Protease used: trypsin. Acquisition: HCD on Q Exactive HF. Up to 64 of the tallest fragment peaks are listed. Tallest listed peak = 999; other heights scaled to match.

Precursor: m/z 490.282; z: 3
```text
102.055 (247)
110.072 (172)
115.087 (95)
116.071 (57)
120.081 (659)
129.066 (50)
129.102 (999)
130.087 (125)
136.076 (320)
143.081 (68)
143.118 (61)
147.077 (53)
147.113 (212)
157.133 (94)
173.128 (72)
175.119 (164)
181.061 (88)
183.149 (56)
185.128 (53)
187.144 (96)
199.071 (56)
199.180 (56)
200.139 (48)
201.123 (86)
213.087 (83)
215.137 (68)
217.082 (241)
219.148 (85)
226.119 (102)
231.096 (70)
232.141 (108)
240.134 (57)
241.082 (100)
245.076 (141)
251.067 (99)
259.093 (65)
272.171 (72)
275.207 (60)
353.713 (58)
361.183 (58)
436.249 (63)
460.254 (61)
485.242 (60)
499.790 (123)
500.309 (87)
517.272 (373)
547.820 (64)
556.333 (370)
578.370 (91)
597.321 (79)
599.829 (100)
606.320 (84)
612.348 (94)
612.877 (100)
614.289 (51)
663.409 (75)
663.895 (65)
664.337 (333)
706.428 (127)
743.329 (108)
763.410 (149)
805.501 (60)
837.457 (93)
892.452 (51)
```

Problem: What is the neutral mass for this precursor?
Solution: Applying (m/z − 1.00728) × 3 yields 1467.824 Da.

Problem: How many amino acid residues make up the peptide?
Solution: The peptide has 14 residues.

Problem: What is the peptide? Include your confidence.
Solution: AAKPPIQVFGVEGR
ID confidence: very high, 99%
Alternative assignments: -

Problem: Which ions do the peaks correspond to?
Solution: E immonium at 102.055 | a(2) at 115.087 | F immonium at 120.081 | b(2) at 143.081 | y(1) at 175.119 | y(2) at 232.141 | b(7)++ at 353.713 | y(3) at 361.183 | y(4) at 460.254 | y(5) at 517.272 | b(6) at 578.370 | y(11)++ at 599.829 | y(6) at 664.337 | b(7) at 706.428 | y(7) at 763.410 | b(8) at 805.501

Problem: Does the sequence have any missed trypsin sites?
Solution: Missed cleavages: none.

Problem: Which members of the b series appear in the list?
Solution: b2, b6, b7 and b8.

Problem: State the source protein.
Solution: ATP synthase peripheral stalk subunit OSCP, mitochondrial (pdam_00007321, A0A3M6V1H2, Pocillopora damicornis), residues 32 to 45.